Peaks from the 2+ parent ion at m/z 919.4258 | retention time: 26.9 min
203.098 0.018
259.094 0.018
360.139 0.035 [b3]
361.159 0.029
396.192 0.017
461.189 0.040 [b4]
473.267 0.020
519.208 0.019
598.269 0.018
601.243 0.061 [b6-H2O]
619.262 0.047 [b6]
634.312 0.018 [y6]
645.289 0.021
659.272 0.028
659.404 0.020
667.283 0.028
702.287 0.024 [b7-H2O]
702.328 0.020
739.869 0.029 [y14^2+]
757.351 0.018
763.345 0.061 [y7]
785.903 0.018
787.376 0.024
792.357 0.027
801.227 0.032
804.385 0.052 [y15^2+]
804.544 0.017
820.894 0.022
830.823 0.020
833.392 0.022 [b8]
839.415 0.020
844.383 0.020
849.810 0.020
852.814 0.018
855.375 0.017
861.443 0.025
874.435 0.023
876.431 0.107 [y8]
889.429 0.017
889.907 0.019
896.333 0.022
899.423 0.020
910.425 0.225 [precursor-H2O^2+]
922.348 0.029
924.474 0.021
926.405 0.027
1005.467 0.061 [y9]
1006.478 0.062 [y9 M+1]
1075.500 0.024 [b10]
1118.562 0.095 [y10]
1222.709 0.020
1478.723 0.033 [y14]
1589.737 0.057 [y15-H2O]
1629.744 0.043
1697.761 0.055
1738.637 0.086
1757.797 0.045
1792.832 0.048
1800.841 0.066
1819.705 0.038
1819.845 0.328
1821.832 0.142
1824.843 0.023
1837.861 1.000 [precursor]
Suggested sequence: TEETGTTIEIEDDGTVK
Certainty: near certain
Could also be: n/a
PTMs: none
Elemental formula: C75H124N18O35
Theoretical neutral mass: 1836.8476 Da
Share of listed intensity explained: 56%
Bond coverage: 9 of 16
Observed mass: 1836.837 Da
Cleavage: one end was not made by the enzyme

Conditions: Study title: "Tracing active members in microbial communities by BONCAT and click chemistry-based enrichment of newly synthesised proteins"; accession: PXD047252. Species listed for the study: Saccharomyces cerevisiae and Escherichia coli str. K-12 substr. W3110. The study develops a workflow to enrich newly synthesised proteins labelled by BONCAT (azidohomoalanine) using click chemistry and streptavidin affinity capture for metaproteomics. It was tested on a mixture of AHA-labelled E. coli shifted from glucose to lactose and unlabelled yeast. It was then applied to a laboratory biogas reactor community shifted from glucose to ethanol. Sample details: extract: newly synthesised protein eluate (amino acid-blocked streptavidin beads). Protease for the digest: trypsin. Which instrument? Bruker Daltonics timsTOF series.